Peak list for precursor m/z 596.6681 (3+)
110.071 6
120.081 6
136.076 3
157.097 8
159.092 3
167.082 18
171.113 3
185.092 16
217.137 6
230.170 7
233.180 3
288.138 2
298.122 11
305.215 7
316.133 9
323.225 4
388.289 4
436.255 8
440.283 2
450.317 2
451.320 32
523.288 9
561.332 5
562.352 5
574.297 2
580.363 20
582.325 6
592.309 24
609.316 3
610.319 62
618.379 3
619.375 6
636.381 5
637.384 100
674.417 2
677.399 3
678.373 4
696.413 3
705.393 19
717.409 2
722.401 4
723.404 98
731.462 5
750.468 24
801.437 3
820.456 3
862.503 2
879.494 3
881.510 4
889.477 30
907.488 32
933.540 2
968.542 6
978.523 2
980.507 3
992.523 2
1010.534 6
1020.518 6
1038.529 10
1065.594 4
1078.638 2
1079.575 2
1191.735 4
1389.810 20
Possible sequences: {"[+304.2071]-MSSIPSMIGEK[+304.2071]": "secure"}
PTMs: a TMTpro tag on the N-terminus and a TMTpro tag on K11
Chemical formula: C65[13C]14H136N14[15N]4O23S2
Share of listed intensity explained: 82%
Protein match: RCG59981 (Elfn2, A6HSL8)
Position in protein: 470-480
Organism: Rattus norvegicus
Observed mass: 1786.982 Da
Stretches of unproven order: none
Assigned peaks:
y3	637.384
b4	723.404
b3	610.319
y1	451.320
b6	907.488
b6-H2O	889.477
y4	750.468
b3-H2O	592.309
y2	580.363
b4-H2O	705.393
int PS-H2O	167.082
int PS	185.092
int PSM-H2O	298.122
b7	1038.529
b2	523.288
int PSM	316.133
b1	436.255
int PS-CO	157.097
intact tag	305.215
a3	582.325
y3-H2O	619.375
a7	1010.534
b7-H2O	1020.518
y6	968.542
y2-H2O	562.352
y5	881.510
y7	1065.594
a6	879.494
b5	820.456
int IG	171.113

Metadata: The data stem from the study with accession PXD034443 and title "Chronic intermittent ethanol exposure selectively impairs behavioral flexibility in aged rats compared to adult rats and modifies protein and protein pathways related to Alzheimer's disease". The sample comes from Rattus norvegicus. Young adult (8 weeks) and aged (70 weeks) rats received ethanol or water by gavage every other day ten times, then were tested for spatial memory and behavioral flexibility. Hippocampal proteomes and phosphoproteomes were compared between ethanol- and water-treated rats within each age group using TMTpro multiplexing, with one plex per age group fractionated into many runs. Recorded for this sample: material: hippocampus; time: young adult (8 weeks old at start); tmt mix: ethanol gavage and water gavage rats; fraction: 12. For digestion, trypsin was used. The data come from Q Exactive HF.